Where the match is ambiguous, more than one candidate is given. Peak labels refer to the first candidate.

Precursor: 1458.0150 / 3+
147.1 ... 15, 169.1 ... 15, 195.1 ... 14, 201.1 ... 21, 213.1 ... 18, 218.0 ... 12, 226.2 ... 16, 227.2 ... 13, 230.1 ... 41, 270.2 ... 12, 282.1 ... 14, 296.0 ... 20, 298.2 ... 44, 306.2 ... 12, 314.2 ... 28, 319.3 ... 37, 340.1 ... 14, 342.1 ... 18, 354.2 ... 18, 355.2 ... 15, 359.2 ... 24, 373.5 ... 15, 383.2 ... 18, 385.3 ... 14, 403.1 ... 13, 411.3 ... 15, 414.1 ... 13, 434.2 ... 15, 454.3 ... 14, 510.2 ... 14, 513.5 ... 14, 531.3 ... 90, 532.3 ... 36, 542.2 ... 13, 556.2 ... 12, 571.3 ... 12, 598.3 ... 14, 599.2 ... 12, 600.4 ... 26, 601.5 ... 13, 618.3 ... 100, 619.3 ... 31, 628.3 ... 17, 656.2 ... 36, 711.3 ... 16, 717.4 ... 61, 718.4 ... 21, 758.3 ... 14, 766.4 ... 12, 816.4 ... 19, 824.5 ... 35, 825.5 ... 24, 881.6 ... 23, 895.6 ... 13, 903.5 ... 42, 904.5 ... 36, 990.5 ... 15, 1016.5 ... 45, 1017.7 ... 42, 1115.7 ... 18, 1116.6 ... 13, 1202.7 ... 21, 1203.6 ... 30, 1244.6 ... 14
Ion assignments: no ion series assigned
Peptide call: no confident match
Observed mass: 4371.023 Da

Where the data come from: Organism of origin: Mus musculus. Measured on Orbitrap Fusion Lumos. Expect fragment mass errors of up to 0.5 m/z.